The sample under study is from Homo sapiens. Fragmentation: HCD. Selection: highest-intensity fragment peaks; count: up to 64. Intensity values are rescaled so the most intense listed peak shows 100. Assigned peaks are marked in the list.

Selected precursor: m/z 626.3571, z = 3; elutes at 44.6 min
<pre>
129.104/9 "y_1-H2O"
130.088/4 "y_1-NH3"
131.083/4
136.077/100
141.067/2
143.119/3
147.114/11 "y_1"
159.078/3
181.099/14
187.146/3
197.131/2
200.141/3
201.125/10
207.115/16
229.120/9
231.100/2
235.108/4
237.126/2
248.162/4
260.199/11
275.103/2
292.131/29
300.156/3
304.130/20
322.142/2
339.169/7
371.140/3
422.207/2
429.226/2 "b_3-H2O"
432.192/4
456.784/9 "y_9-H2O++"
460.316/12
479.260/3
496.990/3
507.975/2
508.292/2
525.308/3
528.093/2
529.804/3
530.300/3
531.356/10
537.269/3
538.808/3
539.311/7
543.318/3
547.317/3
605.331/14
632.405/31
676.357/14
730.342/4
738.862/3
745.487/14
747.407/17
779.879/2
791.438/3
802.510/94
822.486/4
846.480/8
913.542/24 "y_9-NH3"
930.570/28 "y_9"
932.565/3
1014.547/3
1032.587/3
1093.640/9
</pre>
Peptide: [Carbamyl]-M[Oxidation]KKVSEGKKGIISGVEK (toss-up, 55%); or GSRIQQITRDFSVQIK picked at isotope +1 (long shot, 10%); or another sequence or form (long shot, 35%)
Measured neutral mass: 1876.049 Da